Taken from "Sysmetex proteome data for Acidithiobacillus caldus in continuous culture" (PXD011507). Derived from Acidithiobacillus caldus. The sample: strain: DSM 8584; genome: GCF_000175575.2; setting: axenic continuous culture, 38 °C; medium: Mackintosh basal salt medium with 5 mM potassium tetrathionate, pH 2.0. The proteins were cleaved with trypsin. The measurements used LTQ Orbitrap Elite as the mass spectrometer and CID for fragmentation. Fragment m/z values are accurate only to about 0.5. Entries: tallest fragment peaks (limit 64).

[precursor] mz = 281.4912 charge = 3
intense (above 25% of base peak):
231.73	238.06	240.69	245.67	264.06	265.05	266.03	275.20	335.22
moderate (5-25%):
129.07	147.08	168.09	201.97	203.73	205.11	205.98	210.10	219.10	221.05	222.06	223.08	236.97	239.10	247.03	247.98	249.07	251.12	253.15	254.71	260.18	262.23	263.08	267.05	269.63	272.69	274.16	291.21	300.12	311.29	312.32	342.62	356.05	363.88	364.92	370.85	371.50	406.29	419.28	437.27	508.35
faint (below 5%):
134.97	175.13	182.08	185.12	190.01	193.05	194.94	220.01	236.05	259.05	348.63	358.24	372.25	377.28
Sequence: VHLSAGMK
Probability correct: 95%
Other possibilities: nothing close
Modified residues: none | Theoretical neutral mass: 841.4480 Da | Intensity explained: 19% | Bond coverage: 4 of 7 | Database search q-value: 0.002 | Protein match: Pyrrolo-quinoline quinone repeat domain-containing protein (BAE27_10565, A0A1E7YL61) | Position in protein: 403-410 | Taxon: Acidithiobacillus caldus | Neutral mass: 841.452 Da
Explained peaks: 335.22: y3, 254.71: b5²⁺, 203.73: y4²⁺, 219.10: b4²⁺ or b2-H2O, 236.97: b2, 437.27: b4, 406.29: y4, 260.18: y2-H2O, 508.35: b5, 147.08: y1